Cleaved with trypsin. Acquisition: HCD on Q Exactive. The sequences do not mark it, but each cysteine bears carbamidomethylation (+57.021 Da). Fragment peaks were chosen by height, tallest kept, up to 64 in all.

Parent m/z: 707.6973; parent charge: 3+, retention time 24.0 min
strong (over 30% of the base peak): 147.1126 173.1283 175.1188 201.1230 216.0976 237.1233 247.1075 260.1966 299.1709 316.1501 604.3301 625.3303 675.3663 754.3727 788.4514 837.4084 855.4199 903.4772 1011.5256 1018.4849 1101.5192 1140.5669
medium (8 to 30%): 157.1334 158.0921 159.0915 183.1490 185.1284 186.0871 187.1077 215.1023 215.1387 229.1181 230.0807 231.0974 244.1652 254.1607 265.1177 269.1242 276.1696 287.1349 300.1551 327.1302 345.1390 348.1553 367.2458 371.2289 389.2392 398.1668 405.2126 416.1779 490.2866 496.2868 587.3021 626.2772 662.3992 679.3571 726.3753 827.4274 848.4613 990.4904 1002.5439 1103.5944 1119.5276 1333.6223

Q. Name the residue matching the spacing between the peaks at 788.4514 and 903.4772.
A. It works out to 115.0258, which fits aspartate (D) (residue mass 115.0269).

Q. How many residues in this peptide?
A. 18 residues in total.

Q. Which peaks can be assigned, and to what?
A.
* 147.11 = y1 +K
* 260.20 = y2 +I
* 389.24 = y3 +E
* 490.29 = y4 +T
* 604.33 = y5 +N
* 675.37 = y6 +A
* 788.45 = y7 +L
* 903.48 = y8 +D
* 254.16 = b2 +RP
* 367.25 = b3 +L
* 496.29 = b4 +E
* 1333.62 = b11
* 371.23 = y3-18
* 587.30 = y5-17
* 175.12 = b3-18(2+)
* 269.12 = internal ANT-18
* 287.13 = internal ANT
* 299.17 = internal LAN
* 300.16 = internal DLA
* 327.13 = internal NTE-18
* 345.14 = internal NTE
* 416.18 = internal ANTE

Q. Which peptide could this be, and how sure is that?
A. RPLEDETYTIDLANTEIK 0.98

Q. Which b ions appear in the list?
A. b2, b3, b4 and b11.